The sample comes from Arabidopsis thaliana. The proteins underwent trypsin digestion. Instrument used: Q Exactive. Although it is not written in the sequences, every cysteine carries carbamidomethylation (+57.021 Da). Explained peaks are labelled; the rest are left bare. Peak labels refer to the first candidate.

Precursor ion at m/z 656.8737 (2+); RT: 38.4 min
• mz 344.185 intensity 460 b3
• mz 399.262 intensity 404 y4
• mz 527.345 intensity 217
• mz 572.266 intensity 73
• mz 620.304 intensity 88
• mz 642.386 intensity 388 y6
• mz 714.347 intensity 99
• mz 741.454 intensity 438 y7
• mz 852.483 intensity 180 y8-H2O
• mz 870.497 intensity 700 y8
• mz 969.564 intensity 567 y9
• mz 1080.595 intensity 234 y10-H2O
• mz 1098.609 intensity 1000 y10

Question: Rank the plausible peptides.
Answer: TIEVEVDKPLGL
Estimated probability: 0.99
Not ruled out: none found

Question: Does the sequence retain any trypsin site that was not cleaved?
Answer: No missed sites.

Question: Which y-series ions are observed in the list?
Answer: y4, y6, y7, y8, y9 and y10.